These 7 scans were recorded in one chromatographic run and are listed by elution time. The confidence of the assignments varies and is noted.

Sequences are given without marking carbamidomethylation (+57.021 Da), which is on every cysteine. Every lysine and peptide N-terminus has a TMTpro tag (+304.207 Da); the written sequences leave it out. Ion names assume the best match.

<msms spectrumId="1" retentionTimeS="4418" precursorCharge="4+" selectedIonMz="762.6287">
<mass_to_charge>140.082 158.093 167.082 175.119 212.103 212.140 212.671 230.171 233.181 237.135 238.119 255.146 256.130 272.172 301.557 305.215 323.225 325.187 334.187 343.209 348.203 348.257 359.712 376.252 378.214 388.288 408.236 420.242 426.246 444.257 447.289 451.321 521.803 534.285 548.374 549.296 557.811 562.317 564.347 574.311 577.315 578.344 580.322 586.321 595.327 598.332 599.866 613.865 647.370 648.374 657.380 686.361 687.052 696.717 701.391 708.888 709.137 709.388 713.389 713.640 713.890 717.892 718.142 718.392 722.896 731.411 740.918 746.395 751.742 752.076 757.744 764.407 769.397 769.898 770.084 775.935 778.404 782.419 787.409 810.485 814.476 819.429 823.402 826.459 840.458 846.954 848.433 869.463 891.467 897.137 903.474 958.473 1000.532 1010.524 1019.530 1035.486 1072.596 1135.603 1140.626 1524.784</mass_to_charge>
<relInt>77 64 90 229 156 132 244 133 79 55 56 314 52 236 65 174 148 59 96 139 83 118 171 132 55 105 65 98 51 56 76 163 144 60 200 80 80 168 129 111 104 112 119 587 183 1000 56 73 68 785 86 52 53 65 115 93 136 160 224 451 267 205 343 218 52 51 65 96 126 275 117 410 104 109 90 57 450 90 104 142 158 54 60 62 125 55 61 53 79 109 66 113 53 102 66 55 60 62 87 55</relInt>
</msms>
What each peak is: y1 (175.119) | y2 (272.172) | y3 (343.209) | y4 (444.257) | y6 (598.332) | b1 (376.252) | b2 (447.289) | b3 (562.317) | b4++ (359.712) | b7++ (521.803) | b8++ (578.344) | b9++ (613.865) | y1-NH3 (158.093) | y2-NH3 (255.146) | y4-H2O (426.246) | y6-H2O (580.322) | y8-H3PO4 (764.407) | y11-H3PO4++ (557.811) | y12-H3PO4++ (586.321) | y14-H3PO4++ (686.361) | y16-H3PO4++ (778.404) | b4-NH3 (701.391) | b5-NH3 (814.476) | b10-H3PO4++ (648.374) | b13-H3PO4++ (775.935) | b14-H3PO4++ (840.458) | a1 (348.257) | internal-PN (212.103) | internal-PSA-H2O (238.119) | internal-PSA (256.130) | internal-LPN (325.187) | internal-GPPR (408.236) | whole tag (305.215)
Sequences that fit:
1) AADRLPNLAS[Phospho]PSAEGPPRPS[Phospho]PGTAPR picked at isotope +1	confident
Modifications: phosphorylation on S10 and phosphorylation on S20; Matched intensity: 46%; Protein: Target of Myb1 membrane trafficking protein (Tom1, O88746)

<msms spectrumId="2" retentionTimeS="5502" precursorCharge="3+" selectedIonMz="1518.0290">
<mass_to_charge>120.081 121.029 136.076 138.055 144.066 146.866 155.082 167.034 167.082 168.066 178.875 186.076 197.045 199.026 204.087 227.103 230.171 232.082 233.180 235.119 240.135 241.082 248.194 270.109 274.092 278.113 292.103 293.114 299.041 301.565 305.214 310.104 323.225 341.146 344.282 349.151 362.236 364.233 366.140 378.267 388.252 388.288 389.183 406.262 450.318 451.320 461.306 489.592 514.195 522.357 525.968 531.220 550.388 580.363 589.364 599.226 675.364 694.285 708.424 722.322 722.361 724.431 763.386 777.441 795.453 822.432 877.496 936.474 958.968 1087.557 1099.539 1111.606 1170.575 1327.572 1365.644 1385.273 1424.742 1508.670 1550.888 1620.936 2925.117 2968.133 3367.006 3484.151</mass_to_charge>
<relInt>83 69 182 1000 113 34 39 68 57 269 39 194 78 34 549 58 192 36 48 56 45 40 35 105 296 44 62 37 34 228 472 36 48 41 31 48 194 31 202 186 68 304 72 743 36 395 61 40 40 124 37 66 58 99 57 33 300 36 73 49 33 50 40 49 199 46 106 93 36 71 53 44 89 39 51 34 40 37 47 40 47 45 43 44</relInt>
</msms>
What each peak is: y1 (451.320) | y2 (580.363) | y3 (708.424) | y4 (795.453) | y6 (1087.557) | y8 (1365.644) | b1 (406.262) | b4 (675.364) | b5 (822.432) | b6 (936.474) | b7 (1099.539) | b8 (1170.575) | y4-H2O (777.441) | a1 (378.267) | internal-PGD (270.109) | internal-PEN (341.146) | internal-NYA (349.151) | internal-PGDFN (531.220) | internal-PGDFNY (694.285) | internal-YQK (724.431) | Imm-F (120.081) | Imm-Y (136.076) | whole tag (305.214)
Sequences that fit:
1) TPGDFNYAYQKPENAAGS[Phospho]PDEEDYDYESQEK picked at isotope +2	leaning
2) TPGDFNYAY[Phospho]QKPENAAGSPDEEDYDYESQEK picked at isotope +2	doubtful
The peaks do not settle the modification site.
Protein: Microtubule-associated protein 1B (Map1b, P14873)

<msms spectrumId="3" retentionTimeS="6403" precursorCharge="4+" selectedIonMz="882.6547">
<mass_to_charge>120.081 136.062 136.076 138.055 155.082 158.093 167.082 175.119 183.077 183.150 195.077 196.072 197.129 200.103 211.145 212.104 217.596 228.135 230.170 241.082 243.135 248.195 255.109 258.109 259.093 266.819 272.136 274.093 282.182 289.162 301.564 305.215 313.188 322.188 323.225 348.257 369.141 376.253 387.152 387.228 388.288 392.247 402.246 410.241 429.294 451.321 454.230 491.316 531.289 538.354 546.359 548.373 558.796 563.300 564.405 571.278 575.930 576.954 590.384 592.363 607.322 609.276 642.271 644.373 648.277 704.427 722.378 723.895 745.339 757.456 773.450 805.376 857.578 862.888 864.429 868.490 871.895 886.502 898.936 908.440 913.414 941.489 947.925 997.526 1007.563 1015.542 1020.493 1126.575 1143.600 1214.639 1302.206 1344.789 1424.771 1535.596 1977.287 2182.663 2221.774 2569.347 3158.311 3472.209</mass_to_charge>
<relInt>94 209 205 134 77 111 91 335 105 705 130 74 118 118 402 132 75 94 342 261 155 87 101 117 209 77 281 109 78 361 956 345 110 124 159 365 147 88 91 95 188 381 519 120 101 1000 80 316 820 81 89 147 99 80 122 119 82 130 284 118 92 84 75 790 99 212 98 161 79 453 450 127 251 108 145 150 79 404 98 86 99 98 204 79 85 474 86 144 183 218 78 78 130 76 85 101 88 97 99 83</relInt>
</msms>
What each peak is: y1 (175.119) | y2 (289.162) | y3 (402.246) | y4 (531.289) | y5 (644.373) | y6 (757.456) | y7 (886.502) | y8 (1015.542) | y9 (1143.600) | y10 (1214.639) | y12 (1424.771) | b1 (392.247) | b2 (491.316) | b3 (590.384) | b4 (704.427) | y1-NH3 (158.093) | y2-NH3 (272.136) | y7-H2O (868.490) | y8-H2O (997.526) | y9-NH3 (1126.575) | y9-H2O++ (563.300) | b5-H3PO4 (773.450) | b7-H3PO4 (1007.563) | b13-H3PO4++ (871.895) | internal-PLA (282.182) | internal-VVN (313.188) | internal-QEE-H2O (369.141) | internal-QEE (387.152) | internal-PLAQ (410.241) | whole tag (305.215)
Sequences that fit:
1) SVVNS[Phospho]PHHS[Phospho]TQSDTCPLAQEEILEINR picked at isotope +2	tentative
2) SVVNS[Phospho]PHHST[Phospho]QSDTCPLAQEEILEINR picked at isotope +2	doubtful
3) SVVNS[Phospho]PHHSTQS[Phospho]DTCPLAQEEILEINR picked at isotope +2	doubtful
The peaks do not settle the modification site.
Protein: Voltage-gated potassium channel KCNC1 (Kcnc1, P15388)

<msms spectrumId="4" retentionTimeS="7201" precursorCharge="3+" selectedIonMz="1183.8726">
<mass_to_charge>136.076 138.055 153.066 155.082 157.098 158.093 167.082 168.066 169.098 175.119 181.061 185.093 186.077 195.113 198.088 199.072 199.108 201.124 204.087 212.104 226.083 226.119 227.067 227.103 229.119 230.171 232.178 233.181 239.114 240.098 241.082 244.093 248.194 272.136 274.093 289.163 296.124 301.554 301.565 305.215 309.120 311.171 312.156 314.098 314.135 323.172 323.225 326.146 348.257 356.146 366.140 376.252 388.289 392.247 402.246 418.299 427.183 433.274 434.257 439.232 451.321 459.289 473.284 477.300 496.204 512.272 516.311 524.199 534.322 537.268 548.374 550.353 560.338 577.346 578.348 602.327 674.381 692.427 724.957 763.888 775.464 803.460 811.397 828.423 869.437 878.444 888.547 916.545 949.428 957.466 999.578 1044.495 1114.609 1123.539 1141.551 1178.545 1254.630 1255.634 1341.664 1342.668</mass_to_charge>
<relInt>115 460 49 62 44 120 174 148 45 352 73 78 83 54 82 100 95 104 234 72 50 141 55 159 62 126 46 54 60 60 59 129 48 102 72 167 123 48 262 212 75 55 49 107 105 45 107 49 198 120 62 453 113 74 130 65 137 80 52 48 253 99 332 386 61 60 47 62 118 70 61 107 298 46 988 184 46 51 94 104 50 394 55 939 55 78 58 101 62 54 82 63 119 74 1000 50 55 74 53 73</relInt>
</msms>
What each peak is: y1 (175.119) | y2 (289.163) | y3 (402.246) | y4 (473.284) | y5 (602.327) | y7 (828.423) | y8 (957.466) | y9 (1044.495) | y10 (1141.551) | y11 (1254.630) | y12 (1341.664) | b1 (376.252) | b2 (477.300) | b3 (578.348) | b5 (803.460) | b6 (916.545) | y1-NH3 (158.093) | y2-NH3 (272.136) | y7-NH3 (811.397) | y10-H2O (1123.539) | b2-H2O (459.289) | b3-H2O (560.338) | b7-H3PO4 (999.578) | b8-H3PO4 (1114.609) | a1 (348.257) | a3 (550.353) | a5 (775.464) | a6 (888.547) | internal-PS-CO (157.098) | internal-PS-H2O (167.082) | internal-PS (185.093) | internal-TP (199.108) | internal-SL (201.124) | internal-PQ (226.119) | internal-EP (227.103) | internal-DL (229.119) | internal-DQ (244.093) | internal-PSE-H2O (296.124) | internal-PSE (314.135) | internal-EPE (356.146) | internal-PEEA (427.183) | whole tag (305.215) | y11 isotope (1255.634) | y12 isotope (1342.668)
Sequences that fit:
1) ATTPQLT[Phospho]DVS[Phospho]EDLDQQSLPSEPEEALNR picked at isotope +2	tentative
2) ATTPQLT[Phospho]DVS[Phospho]EDLDQQ[Deamidated]SLPSEPEEALNR picked at isotope +1	doubtful
3) ATTPQLT[Phospho]DVS[Phospho]EDLDQ[Deamidated]QSLPSEPEEALNR picked at isotope +1	doubtful
Either deamidation, or the instrument picked a heavier isotope.
Protein: Reticulophagy regulator 2 (Retreg2, Q6NS82)

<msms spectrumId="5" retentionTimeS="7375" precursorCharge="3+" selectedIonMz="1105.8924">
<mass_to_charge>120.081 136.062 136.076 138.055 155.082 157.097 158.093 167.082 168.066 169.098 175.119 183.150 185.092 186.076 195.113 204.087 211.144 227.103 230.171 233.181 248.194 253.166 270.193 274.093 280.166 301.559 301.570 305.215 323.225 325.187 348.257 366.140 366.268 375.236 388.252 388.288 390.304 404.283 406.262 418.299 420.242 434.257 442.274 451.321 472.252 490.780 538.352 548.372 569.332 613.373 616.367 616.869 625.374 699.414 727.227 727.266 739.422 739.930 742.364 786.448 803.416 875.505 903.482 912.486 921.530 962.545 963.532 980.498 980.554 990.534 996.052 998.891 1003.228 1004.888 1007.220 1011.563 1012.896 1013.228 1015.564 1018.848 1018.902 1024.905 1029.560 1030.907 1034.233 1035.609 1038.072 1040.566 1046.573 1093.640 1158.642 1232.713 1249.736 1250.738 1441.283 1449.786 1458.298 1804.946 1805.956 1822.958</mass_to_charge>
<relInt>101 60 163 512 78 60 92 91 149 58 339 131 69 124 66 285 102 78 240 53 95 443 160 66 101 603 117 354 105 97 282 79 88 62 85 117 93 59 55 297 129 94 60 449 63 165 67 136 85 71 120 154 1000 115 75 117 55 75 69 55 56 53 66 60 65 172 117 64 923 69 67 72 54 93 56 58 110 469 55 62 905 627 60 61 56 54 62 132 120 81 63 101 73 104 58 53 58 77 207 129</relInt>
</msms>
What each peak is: y1 (175.119) | y3 (375.236) | y6 (699.414) | y7 (786.448) | y9 (980.554) | y9++ (490.780) | y11 (1249.736) | y11++ (625.374) | y13++ (739.422) | y18++ (996.052) | y1-NH3 (158.093) | y4-NH3 (472.252) | y9-H2O (962.545) | y9-NH3 (963.532) | y11-NH3 (1232.713) | y11-H2O++ (616.367) | internal-PIN (325.187) | whole tag (305.215) | y11-H2O++ isotope (616.869) | y13++ isotope (739.930) | y11 isotope (1250.738)
Sequences that fit:
1) M[Oxidation]S[Phospho]RGS[Phospho]VGPAPSLSELDLRPPSPINLSR picked at isotope +2	doubtful
2) M[Oxidation]S[Phospho]RGSVGPAPSLS[Phospho]ELDLRPPSPINLSR picked at isotope +2	doubtful
3) M[Oxidation]S[Phospho]RGSVGPAPS[Phospho]LSELDLRPPSPINLSR picked at isotope +2	doubtful
4) M[Oxidation]SRGS[Phospho]VGPAPSLS[Phospho]ELDLRPPSPINLSR picked at isotope +2	doubtful
The peaks do not settle the modification site.

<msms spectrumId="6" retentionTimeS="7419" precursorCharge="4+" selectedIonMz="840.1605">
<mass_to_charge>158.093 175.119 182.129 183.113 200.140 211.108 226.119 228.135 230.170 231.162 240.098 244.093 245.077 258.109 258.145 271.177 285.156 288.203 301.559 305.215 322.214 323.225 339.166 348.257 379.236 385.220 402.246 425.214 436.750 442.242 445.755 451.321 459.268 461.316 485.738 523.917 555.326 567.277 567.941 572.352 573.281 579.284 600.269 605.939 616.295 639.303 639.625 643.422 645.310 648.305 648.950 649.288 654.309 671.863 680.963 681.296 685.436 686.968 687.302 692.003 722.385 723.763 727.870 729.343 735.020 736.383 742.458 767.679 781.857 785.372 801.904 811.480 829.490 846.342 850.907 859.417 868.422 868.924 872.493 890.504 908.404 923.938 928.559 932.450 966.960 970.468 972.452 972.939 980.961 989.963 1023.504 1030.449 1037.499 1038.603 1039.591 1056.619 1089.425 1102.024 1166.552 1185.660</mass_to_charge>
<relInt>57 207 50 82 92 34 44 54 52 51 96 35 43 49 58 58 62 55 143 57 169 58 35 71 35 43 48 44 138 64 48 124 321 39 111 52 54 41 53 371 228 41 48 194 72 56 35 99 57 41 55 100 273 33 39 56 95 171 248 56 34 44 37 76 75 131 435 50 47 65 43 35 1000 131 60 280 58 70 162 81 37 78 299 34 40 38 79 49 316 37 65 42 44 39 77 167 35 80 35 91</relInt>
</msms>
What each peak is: y1 (175.119) | y2 (288.203) | y3 (402.246) | y4 (459.268) | y5 (572.352) | y6 (685.436) | y7 (742.458) | y8 (829.490) | y9 (928.559) | y10 (1056.619) | y11 (1185.660) | b1 (461.316) | b1++ (231.162) | b5 (970.468) | b5++ (485.738) | b10++ (785.372) | b10+++ (523.917) | b12++ (908.404) | b12+++ (605.939) | b13+++ (648.950) | b14+++ (686.968) | b16+++ (767.679) | y1-NH3 (158.093) | y2-NH3 (271.177) | y3-NH3 (385.220) | y4-NH3 (442.242) | y5-NH3 (555.326) | y8-H2O (811.480) | y10-H2O (1038.603) | y10-NH3 (1039.591) | b3-H3PO4 (643.422) | b3-H3PO4++ (322.214) | b4-H3PO4++ (379.236) | b5-H3PO4 (872.493) | b5-H3PO4++ (436.750) | b6-H2O (1023.504) | b9-H3PO4++ (671.863) | b10-H3PO4++ (736.383) | b11-H3PO4++ (801.904) | b12-H3PO4++ (859.417) | b13-H3PO4++ (923.938) | b14-H3PO4++ (980.961) | b15-H3PO4++ (1037.499) | b16-H3PO4++ (1102.024) | internal-NL-CO (200.140) | internal-NL (228.135) | internal-EQ-H2O (240.098) | internal-EN (244.093) | internal-DE (245.077) | internal-EQ (258.109) | internal-SGI (258.145) | internal-IGN (285.156) | whole tag (305.215) | b13+++ isotope (649.288) | b14+++ isotope (687.302)
Sequences that fit:
1) RVT[Phospho]NDARENEMDENLEQVSGIIGNLR picked at isotope +1	confident
Modifications: phosphorylation on T3; Matched intensity: 70%; Protein: Synaptosomal-associated protein 25 (Snap25, P60879)

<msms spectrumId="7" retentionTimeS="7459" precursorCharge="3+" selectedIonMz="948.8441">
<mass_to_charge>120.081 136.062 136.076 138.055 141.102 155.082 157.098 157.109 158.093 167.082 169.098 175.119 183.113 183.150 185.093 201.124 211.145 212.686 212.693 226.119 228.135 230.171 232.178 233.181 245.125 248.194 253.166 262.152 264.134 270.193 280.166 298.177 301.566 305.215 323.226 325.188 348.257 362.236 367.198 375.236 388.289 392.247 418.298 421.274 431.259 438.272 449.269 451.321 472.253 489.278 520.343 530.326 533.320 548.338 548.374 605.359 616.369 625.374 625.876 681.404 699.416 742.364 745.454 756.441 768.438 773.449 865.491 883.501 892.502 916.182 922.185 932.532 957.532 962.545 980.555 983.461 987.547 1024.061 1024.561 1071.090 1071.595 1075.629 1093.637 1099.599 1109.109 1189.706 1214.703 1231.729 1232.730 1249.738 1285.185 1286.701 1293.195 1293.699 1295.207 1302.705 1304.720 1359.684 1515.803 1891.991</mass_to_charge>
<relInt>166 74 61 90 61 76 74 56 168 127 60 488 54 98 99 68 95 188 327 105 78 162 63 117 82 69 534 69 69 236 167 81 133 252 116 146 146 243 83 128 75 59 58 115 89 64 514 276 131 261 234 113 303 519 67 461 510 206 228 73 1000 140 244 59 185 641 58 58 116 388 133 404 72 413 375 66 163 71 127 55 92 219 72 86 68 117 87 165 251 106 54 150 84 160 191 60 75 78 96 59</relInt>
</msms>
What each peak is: y1 (175.119) | y2 (262.152) | y3 (375.236) | y4 (489.278) | y6 (699.416) | b1 (362.236) | b2 (449.269) | b3 (548.338) | b4 (605.359) | b6 (773.449) | b8 (957.532) | b11 (1286.701) | b15++ (892.502) | y1-H2O (157.109) | y1-NH3 (158.093) | y2-NH3 (245.125) | y4-NH3 (472.253) | y6-H2O (681.404) | y7-H3PO4 (768.438) | y8-H3PO4 (865.491) | y9-H3PO4 (962.545) | y11-H3PO4 (1231.729) | y11-H3PO4++ (616.369) | y20-H3PO4++ (1071.090) | y21-H3PO4++ (1099.599) | b2-H2O (431.259) | b3-H2O (530.326) | b15-H2O++ (883.501) | b17-H2O++ (980.555) | b18-H3PO4++ (1024.061) | a2 (421.274) | a3 (520.343) | a6 (745.454) | internal-PA-CO (141.102) | internal-GP (155.082) | internal-VG (157.098) | internal-PS-H2O (167.082) | internal-PA (169.098) | internal-SL-H2O (183.113) | internal-PI-CO (183.150) | internal-PS (185.093) | internal-SL (201.124) | internal-PI (211.145) | internal-GPA (226.119) | internal-IN (228.135) | internal-LR (270.193) | internal-PSL-H2O (280.166) | internal-PSL (298.177) | internal-PIN (325.188) | internal-PINL (438.272) | whole tag (305.215) | b18-H3PO4++ isotope (1024.561) | y20-H3PO4++ isotope (1071.595) | y11-H3PO4 isotope (1232.730)
Sequences that fit:
1) GSVGPAPSLSELDLRPPS[Phospho]PINLSR picked at isotope +1	fairly confident
2) GSVGPAPSLS[Phospho]ELDLRPPSPINLSR picked at isotope +1	doubtful
The peaks do not settle the modification site.
Modifications: phosphorylation on S18; Matched intensity: 61%; Protein: Proline-rich transmembrane protein 3 (Prrt3, Q6PE13)

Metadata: This one is from Mus musculus. Conditions of this sample: material: brain. Digestion was done with trypsin. Fragmentation was carried out by HCD, with Q Exactive HF as the instrument.